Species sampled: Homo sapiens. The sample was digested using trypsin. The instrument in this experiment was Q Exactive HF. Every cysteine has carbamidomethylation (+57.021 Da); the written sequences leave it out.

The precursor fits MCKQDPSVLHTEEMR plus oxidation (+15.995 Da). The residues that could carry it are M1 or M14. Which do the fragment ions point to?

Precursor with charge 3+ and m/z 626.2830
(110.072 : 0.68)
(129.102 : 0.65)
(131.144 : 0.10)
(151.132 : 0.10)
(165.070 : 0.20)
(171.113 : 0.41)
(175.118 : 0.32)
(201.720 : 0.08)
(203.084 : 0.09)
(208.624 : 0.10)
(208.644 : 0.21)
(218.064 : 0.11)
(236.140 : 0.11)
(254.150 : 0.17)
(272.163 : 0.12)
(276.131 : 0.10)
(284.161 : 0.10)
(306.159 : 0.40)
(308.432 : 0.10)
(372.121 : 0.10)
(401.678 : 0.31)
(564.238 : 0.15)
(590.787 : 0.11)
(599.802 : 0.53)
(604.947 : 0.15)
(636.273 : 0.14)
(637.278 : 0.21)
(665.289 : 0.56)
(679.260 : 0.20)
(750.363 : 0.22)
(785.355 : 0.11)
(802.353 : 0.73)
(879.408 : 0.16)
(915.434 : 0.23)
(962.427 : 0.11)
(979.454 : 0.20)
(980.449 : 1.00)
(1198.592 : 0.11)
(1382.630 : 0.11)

The modification lies on M1, hence M[+15.9949]CKQDPSVLHTEEMR. Evidence: y10++ at 599.802, y5 at 665.289 and y6 at 802.353. Fits M1. Does not fit M14.

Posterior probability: 0.99
Annotated peaks:
ion	m/z
y6	802.353
imm H	110.072
y5	665.289
y10++	599.802
y2	306.159
y1	175.118
y6++	401.678
y7	915.434
b5	679.260
b4	564.238
precursor-CH4SO+++	604.947
y10	1198.592
y10-H2O++	590.787
internal PSV	284.161